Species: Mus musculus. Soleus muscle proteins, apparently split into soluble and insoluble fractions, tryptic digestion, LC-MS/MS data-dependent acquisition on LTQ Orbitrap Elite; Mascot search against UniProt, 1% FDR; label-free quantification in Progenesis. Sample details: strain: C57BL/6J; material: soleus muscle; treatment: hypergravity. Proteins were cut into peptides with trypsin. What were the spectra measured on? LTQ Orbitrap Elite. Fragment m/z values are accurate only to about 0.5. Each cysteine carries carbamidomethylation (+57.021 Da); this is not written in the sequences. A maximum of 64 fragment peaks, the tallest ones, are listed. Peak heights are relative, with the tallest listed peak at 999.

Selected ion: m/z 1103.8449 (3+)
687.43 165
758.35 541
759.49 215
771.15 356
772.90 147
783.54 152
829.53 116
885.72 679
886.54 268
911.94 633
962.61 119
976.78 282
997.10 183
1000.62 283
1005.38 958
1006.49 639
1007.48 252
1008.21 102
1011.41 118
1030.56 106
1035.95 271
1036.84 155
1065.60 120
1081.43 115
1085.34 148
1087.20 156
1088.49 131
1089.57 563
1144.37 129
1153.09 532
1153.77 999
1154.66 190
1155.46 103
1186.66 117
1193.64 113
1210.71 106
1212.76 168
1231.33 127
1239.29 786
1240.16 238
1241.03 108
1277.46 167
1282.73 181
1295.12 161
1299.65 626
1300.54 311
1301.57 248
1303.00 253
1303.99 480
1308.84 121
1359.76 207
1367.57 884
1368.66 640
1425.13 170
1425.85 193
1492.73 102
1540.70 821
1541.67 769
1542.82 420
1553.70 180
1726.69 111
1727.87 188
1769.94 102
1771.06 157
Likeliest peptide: GFSGLDGAKGDAGPAGPKGEPGSP[+15.9949]GENGAP[+15.9949]GQMGPR (prob. 0.60)
Fragment assignments:
687.43 165 b8-H2O
758.35 541 y7
759.49 215 y7 M+1
771.15 356 y16++ or b26+++
772.90 147 none
783.54 152 b18-H2O++
829.53 116 y8
885.72 679 b20++
886.54 268 none
911.94 633 y30+++
962.61 119 b22++
976.78 282 y20++
997.10 183 none
1000.62 283 y10
1005.38 958 b11 or y21++
1006.49 639 none
1007.48 252 none
1008.21 102 none
1011.41 118 none
1030.56 106 none
1035.95 271 y34+++
1036.84 155 none
1065.60 120 none
1081.43 115 none
1085.34 148 none
1087.20 156 none
1088.49 131 none
1089.57 563 none
1144.37 129 none
1153.09 532 y25++
1153.77 999 none
1154.66 190 none
1155.46 103 none
1186.66 117 y12
1193.64 113 none
1210.71 106 y26++
1212.76 168 b27++
1231.33 127 none
1239.29 786 y27++
1240.16 238 none
1241.03 108 none
1277.46 167 none
1282.73 181 none
1295.12 161 none
1299.65 626 y13
1300.54 311 y13 M+1
1301.57 248 none
1303.00 253 y28++
1303.99 480 none
1308.84 121 none
1359.76 207 none
1367.57 884 y30++
1368.66 640 none
1425.13 170 none
1425.85 193 b32++
1492.73 102 none
1540.70 821 y16
1541.67 769 y16 M+1
1542.82 420 none
1553.70 180 y34++
1726.69 111 y18
1727.87 188 none
1769.94 102 b20
1771.06 157 none